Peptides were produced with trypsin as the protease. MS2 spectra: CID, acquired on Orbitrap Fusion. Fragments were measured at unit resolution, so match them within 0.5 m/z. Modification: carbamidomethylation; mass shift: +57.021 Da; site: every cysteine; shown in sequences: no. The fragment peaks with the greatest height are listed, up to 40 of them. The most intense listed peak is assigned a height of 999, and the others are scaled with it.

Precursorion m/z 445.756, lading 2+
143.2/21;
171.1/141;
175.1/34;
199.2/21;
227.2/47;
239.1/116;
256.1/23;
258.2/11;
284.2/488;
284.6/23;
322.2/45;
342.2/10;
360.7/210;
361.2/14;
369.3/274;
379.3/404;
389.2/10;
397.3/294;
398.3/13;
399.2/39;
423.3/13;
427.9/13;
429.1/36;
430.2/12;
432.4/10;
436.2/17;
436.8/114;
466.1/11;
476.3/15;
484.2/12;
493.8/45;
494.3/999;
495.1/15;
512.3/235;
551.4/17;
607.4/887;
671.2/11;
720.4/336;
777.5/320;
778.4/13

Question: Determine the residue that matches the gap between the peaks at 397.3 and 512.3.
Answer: With a residue mass of 115.0, aspartate (D) matches the gap of 115.0.

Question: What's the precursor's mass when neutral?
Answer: Mass (neutral) 889.497 Da, computed as (m/z − 1.00728) × 2.

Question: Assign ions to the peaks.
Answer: 143.2 a2 | 171.1 b2 | 175.1 y1 | 256.1 a3 | 284.2 b3 | 322.2 y2 | 360.7 y6(2+) | 369.3 a4 | 379.3 y3 | 397.3 b4 | 398.3 b4 iso1 | 436.8 precursor-H2O(2+) | 494.3 y4 | 512.3 b5 | 607.4 y5 | 720.4 y6 | 777.5 y7 | 778.4 y7 iso1

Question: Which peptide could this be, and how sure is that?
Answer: LGLLDGFR
Probability: 99%
Competing matches: none found

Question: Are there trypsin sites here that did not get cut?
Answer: Missed cleavages: none.

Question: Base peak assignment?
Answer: The ion observed at m/z 494.3 is y4. It represents the last 4 residues (DGFR), charge 1+.

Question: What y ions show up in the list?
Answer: y1, y2, y3, y4, y5, y6 and y7.